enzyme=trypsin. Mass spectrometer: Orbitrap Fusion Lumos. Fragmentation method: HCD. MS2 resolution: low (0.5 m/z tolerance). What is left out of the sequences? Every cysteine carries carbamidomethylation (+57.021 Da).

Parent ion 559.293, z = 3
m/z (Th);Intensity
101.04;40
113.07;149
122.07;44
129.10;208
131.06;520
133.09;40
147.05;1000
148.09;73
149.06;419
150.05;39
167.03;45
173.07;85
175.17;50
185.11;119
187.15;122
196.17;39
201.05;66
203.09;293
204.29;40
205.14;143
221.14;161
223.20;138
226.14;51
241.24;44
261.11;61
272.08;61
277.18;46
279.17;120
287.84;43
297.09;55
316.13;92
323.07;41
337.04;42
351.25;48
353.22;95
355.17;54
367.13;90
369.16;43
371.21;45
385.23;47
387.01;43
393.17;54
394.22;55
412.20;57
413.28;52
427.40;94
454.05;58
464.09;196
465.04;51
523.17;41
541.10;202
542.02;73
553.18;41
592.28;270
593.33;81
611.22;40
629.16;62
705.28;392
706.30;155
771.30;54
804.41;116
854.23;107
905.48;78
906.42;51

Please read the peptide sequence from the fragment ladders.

Neutral precursor mass: 1674.857 Da, from m/z 559.293 at charge 3+.

y ladder as read from the C-terminus, with water plus a proton (19.018) as the base:
y1 175.17: +156.15 = R
y3 393.17: +218.00 = a gap (could be A + F, or A + M(+15.99), or M + S, in either order)
y4 464.09: +70.92 = A
y5 592.28: +128.19 = K/Q
y6 705.28: +113.00 = L/I
y7 804.41: +99.13 = V
y8 905.48: +101.07 = T
Gap between the last y ion and the whole peptide (MH+): 770.38 = a gap that this step does not resolve

The b series goes from the N-terminus, and its starting value is a proton (1.007):
b2 201.05: +200.04 = a gap (could be A + E, or L/I + S, or T + V, in either order)
b3 272.08: +71.03 = A
b4 385.23: +113.15 = L/I
b6 629.16: +243.93 = a gap (could be D + E, or F + P, or L/I + M, or M(+15.99) + P, in either order)
b8 771.30: +142.14 = possibly A + A

Reading, N- to C-terminus: [gap 200.04]AL[gap 243.93][gap 142.14]TVL(K/Q)A[gap 218.00]R (unresolved stretches are given as masses). Leu and Ile weigh the same, so both are written L.

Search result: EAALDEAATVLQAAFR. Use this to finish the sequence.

200.04: EA, 200.080 by calculation
243.93: DE, 244.070 by calculation
142.14: AA, 142.074 by calculation
218.00: AF, 218.106 by calculation
Calculated mass 1674.858 Da; observed 1674.857 Da.

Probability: 0.99
Assignments:
705.28  y6
592.28  y5
464.09  y4
706.30  y6 isotope
804.41  y7
854.23  b9-H2O
353.22  y6++
367.13  b4-H2O
173.07  a2
593.33  y5 isotope
905.48  y8
201.05  b2
629.16  b6
272.08  b3
393.17  y3
771.30  b8
465.04  y4 isotope
906.42  y8 isotope
175.17  y1
385.23  b4
611.22  b6-H2O